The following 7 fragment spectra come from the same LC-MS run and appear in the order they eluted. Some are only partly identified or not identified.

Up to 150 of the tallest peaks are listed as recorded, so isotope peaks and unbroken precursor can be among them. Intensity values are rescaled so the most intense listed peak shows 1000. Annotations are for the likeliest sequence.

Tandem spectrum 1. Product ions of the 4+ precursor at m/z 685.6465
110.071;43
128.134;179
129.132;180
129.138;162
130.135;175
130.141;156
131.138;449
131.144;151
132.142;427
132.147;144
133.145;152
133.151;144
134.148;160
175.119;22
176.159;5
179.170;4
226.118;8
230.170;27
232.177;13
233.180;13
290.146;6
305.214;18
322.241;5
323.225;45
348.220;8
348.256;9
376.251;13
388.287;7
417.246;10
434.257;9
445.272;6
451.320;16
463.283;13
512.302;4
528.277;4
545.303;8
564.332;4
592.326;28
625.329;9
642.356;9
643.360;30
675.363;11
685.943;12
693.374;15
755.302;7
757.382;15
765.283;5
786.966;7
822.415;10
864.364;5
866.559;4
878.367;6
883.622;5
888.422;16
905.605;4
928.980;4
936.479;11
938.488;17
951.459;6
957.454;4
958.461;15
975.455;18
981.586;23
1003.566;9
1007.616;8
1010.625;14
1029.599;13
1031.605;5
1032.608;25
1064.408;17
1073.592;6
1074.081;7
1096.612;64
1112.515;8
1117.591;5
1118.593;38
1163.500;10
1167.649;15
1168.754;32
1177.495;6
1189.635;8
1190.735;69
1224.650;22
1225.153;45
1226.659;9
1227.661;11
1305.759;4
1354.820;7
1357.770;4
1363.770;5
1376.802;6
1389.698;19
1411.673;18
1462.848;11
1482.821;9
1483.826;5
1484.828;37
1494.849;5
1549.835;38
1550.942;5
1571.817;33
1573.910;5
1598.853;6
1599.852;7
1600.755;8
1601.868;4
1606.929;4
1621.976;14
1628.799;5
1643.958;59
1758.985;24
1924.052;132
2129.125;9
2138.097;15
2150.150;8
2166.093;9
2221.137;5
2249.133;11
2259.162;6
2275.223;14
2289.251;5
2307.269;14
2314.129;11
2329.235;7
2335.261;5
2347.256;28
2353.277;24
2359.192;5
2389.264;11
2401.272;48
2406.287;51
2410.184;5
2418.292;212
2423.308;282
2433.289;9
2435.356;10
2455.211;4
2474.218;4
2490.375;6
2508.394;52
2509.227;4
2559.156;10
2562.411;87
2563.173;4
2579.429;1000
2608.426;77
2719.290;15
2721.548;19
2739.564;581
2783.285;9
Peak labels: parent = 2739.564, reporter = 131.138, reporter = 132.142, reporter = 129.132, reporter = 128.134, reporter = 130.135, reporter = 129.138, reporter = 134.148, reporter = 130.141, reporter = 133.145, reporter = 131.144, reporter = 133.151, reporter = 132.147, y5 = 1190.735, b4 = 1096.612, y10 = 1643.958, b9 = 1549.835, y11 = 1758.985, b3 = 981.586, intact tag = 305.214, y1 = 451.320, b5 = 1167.649, b1 = 434.257, y9 2+ = 786.966, y7 = 1376.802, y2 = 883.622, b7 = 1363.770, b13 = 2289.251, y6 = 1305.759, b2 = 866.559, b12 2+ = 928.980
Proposed sequence: (tmtpro)-EK(tmtpro)DDAPVADGVEK(tmtpro)K(tmtpro) with a sodium ion in place of a proton (+21.982 Da) (unlocalised) [weak, 40%]

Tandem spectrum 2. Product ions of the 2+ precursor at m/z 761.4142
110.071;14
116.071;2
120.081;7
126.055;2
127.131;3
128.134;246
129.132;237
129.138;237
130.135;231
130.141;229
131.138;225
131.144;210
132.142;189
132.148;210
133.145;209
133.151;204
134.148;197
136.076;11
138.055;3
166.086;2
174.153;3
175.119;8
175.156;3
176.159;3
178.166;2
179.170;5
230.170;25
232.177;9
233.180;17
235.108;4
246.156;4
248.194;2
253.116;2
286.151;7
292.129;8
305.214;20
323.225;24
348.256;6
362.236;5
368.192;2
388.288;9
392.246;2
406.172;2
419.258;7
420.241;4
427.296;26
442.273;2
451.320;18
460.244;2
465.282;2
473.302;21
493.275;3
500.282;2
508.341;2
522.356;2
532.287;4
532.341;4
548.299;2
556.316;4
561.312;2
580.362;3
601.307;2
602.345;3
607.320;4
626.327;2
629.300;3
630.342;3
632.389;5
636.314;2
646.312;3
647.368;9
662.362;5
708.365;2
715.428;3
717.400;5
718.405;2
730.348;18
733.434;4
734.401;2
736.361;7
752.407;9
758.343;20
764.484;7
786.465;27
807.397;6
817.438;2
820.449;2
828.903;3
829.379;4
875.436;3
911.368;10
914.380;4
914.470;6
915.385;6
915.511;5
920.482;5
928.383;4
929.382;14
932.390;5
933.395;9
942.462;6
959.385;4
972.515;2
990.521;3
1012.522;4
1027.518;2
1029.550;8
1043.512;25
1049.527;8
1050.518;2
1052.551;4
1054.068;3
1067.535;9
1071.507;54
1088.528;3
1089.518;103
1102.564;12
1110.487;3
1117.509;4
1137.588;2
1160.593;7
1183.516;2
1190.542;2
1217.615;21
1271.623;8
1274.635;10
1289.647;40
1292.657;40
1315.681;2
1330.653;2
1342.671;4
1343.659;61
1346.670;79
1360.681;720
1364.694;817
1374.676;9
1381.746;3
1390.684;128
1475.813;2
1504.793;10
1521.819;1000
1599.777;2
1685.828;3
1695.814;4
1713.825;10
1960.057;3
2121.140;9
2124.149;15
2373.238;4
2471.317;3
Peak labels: parent = 1521.819, reporter = 128.134, reporter = 129.132, reporter = 129.138, reporter = 130.135, reporter = 130.141, reporter = 131.138, reporter = 131.144, reporter = 132.148, reporter = 133.145, reporter = 133.151, reporter = 134.148, reporter = 132.142, b7 = 1071.507, y4 = 786.465, a7 = 1043.512, intact tag = 305.214, y1 = 451.320, parent-H2O 2+ = 752.407, y6 = 1029.550, b4 = 736.361, y7 = 1160.593, b5 = 807.397, b1 = 362.236, b6 = 920.482, y5 = 915.511, b3 = 607.320, y6-NH3 = 1012.522, reporter = 127.131, y3 = 715.428, y2 = 602.345, b2 = 493.275, a4 = 708.365, a2 = 465.282
Proposed sequence: (tmtpro)-GMNEALEK(tmtpro) with a sodium ion in place of a proton (+21.982 Da); the site is not settled [very weak, 35%]

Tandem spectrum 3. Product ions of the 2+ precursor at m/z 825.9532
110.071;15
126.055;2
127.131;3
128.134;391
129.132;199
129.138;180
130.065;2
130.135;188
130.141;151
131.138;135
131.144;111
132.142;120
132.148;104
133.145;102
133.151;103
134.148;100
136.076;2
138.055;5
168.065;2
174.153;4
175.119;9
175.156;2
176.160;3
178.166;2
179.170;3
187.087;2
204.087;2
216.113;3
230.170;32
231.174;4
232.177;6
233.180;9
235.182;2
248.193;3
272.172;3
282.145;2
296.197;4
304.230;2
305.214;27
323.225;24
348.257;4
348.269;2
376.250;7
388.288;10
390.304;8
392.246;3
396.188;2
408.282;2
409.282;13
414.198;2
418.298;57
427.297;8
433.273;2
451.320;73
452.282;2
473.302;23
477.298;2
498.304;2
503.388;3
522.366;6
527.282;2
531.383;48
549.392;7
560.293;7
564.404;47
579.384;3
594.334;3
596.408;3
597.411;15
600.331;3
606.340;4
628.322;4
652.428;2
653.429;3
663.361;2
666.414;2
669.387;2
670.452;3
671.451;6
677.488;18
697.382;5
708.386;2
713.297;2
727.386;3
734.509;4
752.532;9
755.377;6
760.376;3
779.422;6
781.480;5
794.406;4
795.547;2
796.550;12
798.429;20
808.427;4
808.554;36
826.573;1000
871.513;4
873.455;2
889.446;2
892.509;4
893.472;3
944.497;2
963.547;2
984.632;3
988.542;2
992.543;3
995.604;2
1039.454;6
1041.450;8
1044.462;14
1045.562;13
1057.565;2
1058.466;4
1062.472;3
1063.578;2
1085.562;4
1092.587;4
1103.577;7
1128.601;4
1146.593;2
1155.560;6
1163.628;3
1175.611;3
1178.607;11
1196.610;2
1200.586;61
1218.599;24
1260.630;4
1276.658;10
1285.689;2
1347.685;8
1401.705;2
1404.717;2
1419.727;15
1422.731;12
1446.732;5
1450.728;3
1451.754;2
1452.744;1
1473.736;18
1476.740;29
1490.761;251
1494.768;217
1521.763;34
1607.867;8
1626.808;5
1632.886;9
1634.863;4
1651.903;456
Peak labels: nothing assigned
Proposed sequence: unidentified

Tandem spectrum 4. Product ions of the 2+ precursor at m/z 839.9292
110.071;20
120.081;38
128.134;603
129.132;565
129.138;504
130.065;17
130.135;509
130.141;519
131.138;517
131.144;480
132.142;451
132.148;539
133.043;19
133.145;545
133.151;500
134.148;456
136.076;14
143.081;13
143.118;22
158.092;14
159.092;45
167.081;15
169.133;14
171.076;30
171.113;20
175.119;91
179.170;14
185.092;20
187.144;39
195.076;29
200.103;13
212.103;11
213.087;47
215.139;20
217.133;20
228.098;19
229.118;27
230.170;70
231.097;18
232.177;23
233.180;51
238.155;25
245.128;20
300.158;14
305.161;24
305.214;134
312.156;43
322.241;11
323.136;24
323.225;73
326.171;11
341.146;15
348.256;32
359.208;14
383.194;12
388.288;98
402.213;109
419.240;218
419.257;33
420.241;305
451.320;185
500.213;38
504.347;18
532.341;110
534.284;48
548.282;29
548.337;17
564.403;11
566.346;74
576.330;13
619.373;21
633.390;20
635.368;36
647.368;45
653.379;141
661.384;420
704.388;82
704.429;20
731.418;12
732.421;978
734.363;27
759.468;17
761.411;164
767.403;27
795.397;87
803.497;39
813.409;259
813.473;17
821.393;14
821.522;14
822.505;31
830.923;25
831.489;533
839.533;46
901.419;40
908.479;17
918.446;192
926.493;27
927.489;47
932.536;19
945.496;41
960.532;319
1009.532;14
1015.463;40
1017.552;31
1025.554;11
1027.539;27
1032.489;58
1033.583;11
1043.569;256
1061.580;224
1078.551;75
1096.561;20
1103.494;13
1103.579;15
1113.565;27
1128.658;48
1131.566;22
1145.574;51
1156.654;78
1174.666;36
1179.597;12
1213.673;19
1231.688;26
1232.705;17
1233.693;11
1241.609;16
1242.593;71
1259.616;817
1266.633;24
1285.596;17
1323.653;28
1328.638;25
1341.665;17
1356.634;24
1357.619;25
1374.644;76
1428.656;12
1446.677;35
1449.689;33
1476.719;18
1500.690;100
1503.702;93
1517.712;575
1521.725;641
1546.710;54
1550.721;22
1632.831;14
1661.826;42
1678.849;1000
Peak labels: parent = 1678.849, y10 = 1259.616, reporter = 128.134, reporter = 129.132, reporter = 133.145, reporter = 132.148, reporter = 130.141, reporter = 131.138, reporter = 130.135, reporter = 129.138, reporter = 133.151, reporter = 131.144, reporter = 134.148, reporter = 132.142, b1 = 420.241, y3 = 419.240, y7 = 918.446, b4 = 761.411, intact tag = 305.214, y3-NH3 = 402.213, y1 = 175.119, y8 = 1032.489, y9 = 1145.574, b2 = 534.284, b6-H2O = 927.489, imm W = 159.092, b3 = 647.368, b6 = 945.496, y8-NH3 = 1015.463, y7-NH3 = 901.419, imm F = 120.081, internal PSWE = 500.213, y4 = 548.282, y5 = 734.363, b7-H2O = 1113.565, parent-H2O 2+ = 830.923, y2-NH3 = 305.161, b7 = 1131.566, a3 = 619.373, y10-H2O = 1241.609, a7 = 1103.579, y6 = 821.393, y1-NH3 = 158.092
Proposed sequence: (tmtpro)-N(deam)NLNPSWEPFR [very strong, 98%]
Elemental formula: C70[13C]7H112N18[15N]2O22; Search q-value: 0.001; Protein: Copine-6 (Cpne6, A6KH05); Protein positions: 198-208; Order taken from the database: P9-F10

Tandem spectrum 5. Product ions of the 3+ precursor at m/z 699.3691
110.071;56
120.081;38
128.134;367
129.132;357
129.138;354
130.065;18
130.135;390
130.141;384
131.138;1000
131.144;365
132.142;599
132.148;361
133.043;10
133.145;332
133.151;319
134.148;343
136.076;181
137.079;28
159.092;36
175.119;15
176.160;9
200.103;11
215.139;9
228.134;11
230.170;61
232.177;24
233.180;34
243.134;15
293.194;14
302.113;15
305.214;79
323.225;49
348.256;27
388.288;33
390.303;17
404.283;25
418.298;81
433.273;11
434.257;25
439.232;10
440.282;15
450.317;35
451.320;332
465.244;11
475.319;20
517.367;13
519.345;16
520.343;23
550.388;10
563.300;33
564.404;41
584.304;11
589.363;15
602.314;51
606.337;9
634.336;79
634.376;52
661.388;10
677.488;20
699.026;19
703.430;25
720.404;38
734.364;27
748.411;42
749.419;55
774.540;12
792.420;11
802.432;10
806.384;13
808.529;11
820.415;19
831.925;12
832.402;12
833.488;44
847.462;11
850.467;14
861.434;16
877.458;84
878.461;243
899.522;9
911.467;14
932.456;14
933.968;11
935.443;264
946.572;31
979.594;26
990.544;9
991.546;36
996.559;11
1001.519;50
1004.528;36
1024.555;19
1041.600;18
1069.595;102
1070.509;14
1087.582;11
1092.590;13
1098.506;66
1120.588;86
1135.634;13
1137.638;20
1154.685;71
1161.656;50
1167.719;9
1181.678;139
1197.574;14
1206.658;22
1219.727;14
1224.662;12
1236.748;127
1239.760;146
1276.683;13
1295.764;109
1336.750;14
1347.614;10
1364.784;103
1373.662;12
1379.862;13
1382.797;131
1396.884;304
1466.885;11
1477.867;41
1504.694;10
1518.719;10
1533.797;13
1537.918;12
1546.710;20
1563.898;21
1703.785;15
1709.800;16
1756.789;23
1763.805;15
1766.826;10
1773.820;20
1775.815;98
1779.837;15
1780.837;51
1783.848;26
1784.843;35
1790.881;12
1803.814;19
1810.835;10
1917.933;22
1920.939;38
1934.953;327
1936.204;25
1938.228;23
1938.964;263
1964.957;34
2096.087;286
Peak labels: nothing assigned
Proposed sequence: unassigned

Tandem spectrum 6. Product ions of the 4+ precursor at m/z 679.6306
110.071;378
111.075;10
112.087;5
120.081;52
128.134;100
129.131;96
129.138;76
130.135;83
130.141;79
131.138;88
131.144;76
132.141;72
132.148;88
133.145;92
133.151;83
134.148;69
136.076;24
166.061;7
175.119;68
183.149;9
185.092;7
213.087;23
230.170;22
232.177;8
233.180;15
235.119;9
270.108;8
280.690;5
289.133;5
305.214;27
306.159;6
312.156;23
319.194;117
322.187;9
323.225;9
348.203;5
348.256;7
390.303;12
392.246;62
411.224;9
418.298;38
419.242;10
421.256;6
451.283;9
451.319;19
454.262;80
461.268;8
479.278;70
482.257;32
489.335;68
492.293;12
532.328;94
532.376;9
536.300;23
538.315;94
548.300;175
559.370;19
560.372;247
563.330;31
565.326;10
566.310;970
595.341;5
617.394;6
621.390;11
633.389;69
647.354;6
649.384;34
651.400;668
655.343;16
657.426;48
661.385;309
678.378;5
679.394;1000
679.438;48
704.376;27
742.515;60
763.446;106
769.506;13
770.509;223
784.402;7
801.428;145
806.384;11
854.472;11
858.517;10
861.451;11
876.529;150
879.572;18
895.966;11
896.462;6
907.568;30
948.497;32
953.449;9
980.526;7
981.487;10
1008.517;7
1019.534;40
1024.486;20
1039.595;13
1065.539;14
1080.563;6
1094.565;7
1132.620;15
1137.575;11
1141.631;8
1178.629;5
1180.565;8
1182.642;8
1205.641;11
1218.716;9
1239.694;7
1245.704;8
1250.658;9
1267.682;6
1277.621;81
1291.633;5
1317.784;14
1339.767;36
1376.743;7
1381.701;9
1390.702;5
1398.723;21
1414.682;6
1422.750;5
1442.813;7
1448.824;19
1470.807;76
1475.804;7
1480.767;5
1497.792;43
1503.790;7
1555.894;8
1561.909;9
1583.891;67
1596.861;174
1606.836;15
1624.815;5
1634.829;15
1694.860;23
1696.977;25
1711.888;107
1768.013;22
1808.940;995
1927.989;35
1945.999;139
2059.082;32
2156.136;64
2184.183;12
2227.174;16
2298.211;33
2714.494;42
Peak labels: nothing assigned
Proposed sequence: not identified

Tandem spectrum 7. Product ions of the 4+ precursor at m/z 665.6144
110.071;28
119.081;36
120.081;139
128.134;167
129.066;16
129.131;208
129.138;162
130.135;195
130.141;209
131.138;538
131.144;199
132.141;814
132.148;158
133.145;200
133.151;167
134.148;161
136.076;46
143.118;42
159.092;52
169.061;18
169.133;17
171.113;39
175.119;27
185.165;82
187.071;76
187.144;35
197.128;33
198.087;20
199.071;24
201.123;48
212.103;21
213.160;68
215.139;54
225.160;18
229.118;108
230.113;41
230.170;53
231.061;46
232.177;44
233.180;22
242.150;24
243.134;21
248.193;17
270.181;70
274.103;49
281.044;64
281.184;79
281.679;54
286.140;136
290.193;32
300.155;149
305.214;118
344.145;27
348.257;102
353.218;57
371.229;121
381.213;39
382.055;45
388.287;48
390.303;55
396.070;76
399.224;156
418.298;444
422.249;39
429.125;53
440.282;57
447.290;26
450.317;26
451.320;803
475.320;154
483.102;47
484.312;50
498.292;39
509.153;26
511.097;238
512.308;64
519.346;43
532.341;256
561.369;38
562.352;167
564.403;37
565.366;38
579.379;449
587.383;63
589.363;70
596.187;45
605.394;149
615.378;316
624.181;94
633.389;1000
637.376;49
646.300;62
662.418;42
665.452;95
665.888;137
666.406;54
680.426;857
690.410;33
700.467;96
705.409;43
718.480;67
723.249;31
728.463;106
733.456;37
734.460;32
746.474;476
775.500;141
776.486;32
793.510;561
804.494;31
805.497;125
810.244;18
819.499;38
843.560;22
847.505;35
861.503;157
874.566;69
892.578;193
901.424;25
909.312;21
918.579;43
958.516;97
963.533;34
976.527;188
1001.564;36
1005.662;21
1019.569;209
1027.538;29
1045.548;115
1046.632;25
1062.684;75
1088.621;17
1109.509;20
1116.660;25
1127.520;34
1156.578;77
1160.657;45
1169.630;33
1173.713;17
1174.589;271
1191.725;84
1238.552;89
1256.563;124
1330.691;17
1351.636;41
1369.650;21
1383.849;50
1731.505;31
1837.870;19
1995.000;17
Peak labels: b4 = 633.389, y3 = 680.426, reporter = 132.141, y1 = 451.320, y4 = 793.510, reporter = 131.138, b5 = 746.474, y2 = 579.379, b1 = 418.298, b4-H2O = 615.378, b3 = 532.341, internal DDC(triox)E = 511.097, reporter = 130.141, reporter = 129.131, reporter = 133.145, reporter = 131.144, reporter = 130.135, y5 = 892.578, b7 = 976.527, reporter = 128.134, y2-NH3 = 562.352, reporter = 133.151, reporter = 129.138, reporter = 134.148, reporter = 132.148, b6 = 861.503, internal LVEG = 399.224, b2 = 475.320, a4 = 605.394, internal EGL = 300.155, y4-H2O = 775.500, internal VEG = 286.140, b9 = 1256.563, intact tag = 305.214, internal ID = 229.118, b5-H2O = 728.463, b7-H2O = 958.516, b9-H2O = 1238.552, y8 = 1191.725, internal LV-CO = 185.165, internal DC(triox)E = 396.070, internal EG = 187.071, y7 = 1062.684, internal GLV = 270.181, y5-H2O = 874.566, internal LV = 213.160, a5 = 718.480, internal C(triox)E = 281.044, a1 = 390.303, internal TI = 215.139, y2-NH3 2+ = 281.679, internal ID-CO = 201.123, internal DD = 231.061, internal DDC(triox) = 382.055, y3-H2O = 662.418, internal GL-CO = 143.118, b10-H2O = 1351.636, internal TQ = 230.113, internal GL = 171.113, y2-H2O = 561.369, internal TI-CO = 187.144, b8 = 1127.520, internal TI-H2O = 197.128, y2 2+ = 290.193, y4-NH3 = 776.486, internal IDD = 344.145, internal DC(triox)EL = 509.153, internal TQ-H2O = 212.103, y6 = 1005.662, internal EL = 243.134, b10 = 1369.650, b8-H2O = 1109.509, internal EG-H2O = 169.061, y8-H2O = 1173.713
Proposed sequence: (tmtpro)-LGGTIDDC(triox)ELVEGLVLTQK(tmtpro) [strong, 90%]
Elemental formula: C102[13C]14H197N23[15N]4O40S; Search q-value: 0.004; Protein: T-complex protein 1 subunit delta (Cct4, Q7TPB1); Protein positions: 214-232; Order taken from the database: none

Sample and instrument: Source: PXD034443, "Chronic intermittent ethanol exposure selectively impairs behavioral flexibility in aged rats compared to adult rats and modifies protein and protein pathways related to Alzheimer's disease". Origin (species): Rattus norvegicus. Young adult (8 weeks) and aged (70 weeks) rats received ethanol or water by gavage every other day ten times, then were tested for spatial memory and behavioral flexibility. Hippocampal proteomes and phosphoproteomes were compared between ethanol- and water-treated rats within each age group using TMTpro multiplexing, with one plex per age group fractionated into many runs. Conditions of this sample: material: hippocampus; time: aged (70 weeks old at start); tmt mix: ethanol gavage and water gavage rats; fraction: 22. Proteins were proteolysed with trypsin. Run on Q Exactive HF.